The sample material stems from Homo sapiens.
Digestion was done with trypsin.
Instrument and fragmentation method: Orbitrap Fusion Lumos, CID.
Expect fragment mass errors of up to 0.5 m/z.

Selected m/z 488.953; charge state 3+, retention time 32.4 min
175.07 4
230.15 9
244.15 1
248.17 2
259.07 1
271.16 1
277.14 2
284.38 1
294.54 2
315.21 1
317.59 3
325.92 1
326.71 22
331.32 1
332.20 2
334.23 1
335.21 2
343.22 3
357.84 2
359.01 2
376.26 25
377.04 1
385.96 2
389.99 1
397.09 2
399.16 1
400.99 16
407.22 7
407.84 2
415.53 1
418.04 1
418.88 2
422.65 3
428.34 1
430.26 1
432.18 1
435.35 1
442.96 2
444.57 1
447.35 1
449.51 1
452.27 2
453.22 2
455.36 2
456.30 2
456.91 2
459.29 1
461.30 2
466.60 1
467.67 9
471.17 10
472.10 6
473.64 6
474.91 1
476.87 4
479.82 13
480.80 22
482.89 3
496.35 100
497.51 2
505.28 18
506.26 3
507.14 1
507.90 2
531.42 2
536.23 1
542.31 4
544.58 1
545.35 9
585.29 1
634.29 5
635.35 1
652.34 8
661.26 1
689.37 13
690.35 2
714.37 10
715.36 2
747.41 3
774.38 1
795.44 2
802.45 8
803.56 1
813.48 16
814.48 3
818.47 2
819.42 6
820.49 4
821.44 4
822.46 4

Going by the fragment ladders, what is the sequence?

The neutral mass of the precursor (m/z 488.953, 3+) is 1463.837 Da.

We read the y series from the C-terminus, starting from water plus a proton (19.018):
y1 376.26: +357.24 = K(+229.16)
y2 505.28: +129.02 = E
y3 652.34: +147.06 = a mass that would fit F, or M(+15.99)
MH+ exceeds the last y ion by 812.50, corresponding to a gap that this step does not resolve

Starting from a proton (1.007), the b series reads from the N-terminus:
b1 343.22: +342.21 = L/I with the terminal +229.16
b 714.37: +371.15 = a gap that this step does not resolve
b 813.48: +99.11 = V
Remaining mass between the last b ion and MH+ - H2O: 633.35 = a gap that this step does not resolve

Result: [TMT6plex]-L[371.15 Da]V[147.06 Da]EK[TMT6plex], incomplete where a mass is shown. Read L as L or I.

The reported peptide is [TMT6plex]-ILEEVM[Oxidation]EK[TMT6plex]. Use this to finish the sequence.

Gap 371.15 -> LEE (371.169)
Gap 147.06 -> M[Oxidation] (147.035)
The peptide's calculated mass is 1463.831 Da.

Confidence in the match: 0.99
Marked peaks: {"496.35": "y6-H2O++", "376.26": "y1", "480.80": "b6++", "326.71": "y3++", "505.28": "y2", "813.48": "b5", "714.37": "b4", "545.35": "b7++", "652.34": "y3", "407.22": "b5++", "634.29": "y3-H2O", "814.48": "b5 13C", "506.26": "y2 13C", "343.22": "b1", "715.36": "b4 13C", "635.35": "y3-H2O 13C"}